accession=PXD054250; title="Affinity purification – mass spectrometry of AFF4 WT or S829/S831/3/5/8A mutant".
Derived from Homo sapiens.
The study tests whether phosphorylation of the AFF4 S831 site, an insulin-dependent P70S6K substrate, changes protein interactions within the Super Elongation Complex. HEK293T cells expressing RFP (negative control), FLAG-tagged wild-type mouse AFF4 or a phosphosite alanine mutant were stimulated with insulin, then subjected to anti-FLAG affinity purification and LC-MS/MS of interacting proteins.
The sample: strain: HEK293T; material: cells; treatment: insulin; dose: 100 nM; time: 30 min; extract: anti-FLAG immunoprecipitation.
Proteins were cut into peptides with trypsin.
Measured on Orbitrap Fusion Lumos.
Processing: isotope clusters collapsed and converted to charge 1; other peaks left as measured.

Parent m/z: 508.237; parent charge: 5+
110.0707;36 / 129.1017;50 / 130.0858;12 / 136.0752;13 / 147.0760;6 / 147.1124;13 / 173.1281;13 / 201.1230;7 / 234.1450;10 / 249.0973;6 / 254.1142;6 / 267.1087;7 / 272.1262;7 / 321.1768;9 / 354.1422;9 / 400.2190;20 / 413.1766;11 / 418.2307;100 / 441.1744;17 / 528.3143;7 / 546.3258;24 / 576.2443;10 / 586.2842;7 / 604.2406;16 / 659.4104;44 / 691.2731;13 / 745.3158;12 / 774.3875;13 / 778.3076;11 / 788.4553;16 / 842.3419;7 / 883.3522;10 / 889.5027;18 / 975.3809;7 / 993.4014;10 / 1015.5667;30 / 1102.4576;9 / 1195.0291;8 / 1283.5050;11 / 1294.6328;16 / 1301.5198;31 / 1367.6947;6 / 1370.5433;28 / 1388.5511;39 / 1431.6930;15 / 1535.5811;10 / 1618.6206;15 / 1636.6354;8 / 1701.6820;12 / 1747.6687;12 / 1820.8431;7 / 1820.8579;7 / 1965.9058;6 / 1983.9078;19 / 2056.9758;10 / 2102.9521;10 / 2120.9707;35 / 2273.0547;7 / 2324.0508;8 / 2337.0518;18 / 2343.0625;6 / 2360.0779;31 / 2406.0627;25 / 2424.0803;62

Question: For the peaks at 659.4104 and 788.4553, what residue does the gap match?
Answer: Difference 129.0449, in line with glutamate (E) (residue mass 129.0426).

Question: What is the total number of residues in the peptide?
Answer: 23 residues long.

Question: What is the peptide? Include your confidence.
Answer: LSSEHYSSQSHGNSM(ox)TELKPSSK
Confidence: 0.99

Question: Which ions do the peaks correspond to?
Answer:
y1	147.1124
y2	234.1450
y3	321.1768
y4	418.2307
y5	546.3258
y6	659.4104
y7	788.4553
y8	889.5027
y12	1294.6328
y13	1431.6930
y17	1820.8431
y18	1983.9078
y19	2120.9707
y21	2337.0518
y22	2424.0803
b2	201.1230
y1-H2O	129.1017
y1-NH3	130.0858
y4-H2O	400.2190
y5-H2O	528.3143
y13-CH4SO	1367.6947
y18-H2O	1965.9058
y19-CH4SO	2056.9758
y19-H2O	2102.9521
y21-CH4SO	2273.0547
y22-CH4SO	2360.0779
y22-H2O	2406.0627
a2	173.1281
int(EH-H2O)	249.0973
int(PSS-H2O)	254.1142
int(EH)	267.1087
int(PSS)	272.1262
int(SEH)	354.1422
int(SSEH)	441.1744
H immonium	110.0707
Y immonium	136.0752

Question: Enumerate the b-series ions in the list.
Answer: b2.